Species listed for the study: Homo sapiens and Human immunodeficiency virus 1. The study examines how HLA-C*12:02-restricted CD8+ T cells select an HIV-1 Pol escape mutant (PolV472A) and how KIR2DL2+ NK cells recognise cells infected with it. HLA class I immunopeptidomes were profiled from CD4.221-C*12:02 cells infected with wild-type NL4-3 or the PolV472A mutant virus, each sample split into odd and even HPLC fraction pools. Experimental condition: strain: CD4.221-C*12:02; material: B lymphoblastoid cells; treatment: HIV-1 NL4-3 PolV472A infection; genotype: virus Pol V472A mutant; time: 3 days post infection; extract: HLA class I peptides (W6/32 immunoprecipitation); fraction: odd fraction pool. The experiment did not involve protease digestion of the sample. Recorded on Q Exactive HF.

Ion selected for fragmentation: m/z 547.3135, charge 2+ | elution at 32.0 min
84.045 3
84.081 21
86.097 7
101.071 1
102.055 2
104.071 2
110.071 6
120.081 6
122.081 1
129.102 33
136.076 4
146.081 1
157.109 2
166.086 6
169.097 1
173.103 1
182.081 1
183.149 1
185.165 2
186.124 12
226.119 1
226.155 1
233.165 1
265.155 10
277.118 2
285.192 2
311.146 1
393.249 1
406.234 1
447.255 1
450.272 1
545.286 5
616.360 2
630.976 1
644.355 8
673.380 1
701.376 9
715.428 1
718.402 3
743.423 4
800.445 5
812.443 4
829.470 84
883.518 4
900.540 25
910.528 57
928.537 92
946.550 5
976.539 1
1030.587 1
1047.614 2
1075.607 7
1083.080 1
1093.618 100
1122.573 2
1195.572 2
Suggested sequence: RMKEVGKVF
Confidence: very high, 99%
PTMs: none
Cleavages seen: 5 of 8
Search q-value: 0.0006
Protein: Cytosolic purine 5'-nucleotidase (NT5C2, P49902)
Position in protein: 238-246
Organism: Homo sapiens
Assigned peaks: 166.086 -> y1; 265.155 -> y2; 393.249 -> y3; 450.272 -> y4; 545.286 -> b4; 644.355 -> b5; 701.376 -> b6; 829.470 -> b7; 928.537 -> b8; 812.443 -> b7-NH3; 406.234 -> b7-H2O++; 910.528 -> b8-H2O; 616.360 -> a5; 673.380 -> a6; 900.540 -> a8; 1093.618 -> parent; 186.124 -> GK internal; 285.192 -> VGK internal; 84.045 -> immonium E-H2O; 84.081 -> immonium K-NH3; 102.055 -> immonium E; 120.081 -> immonium F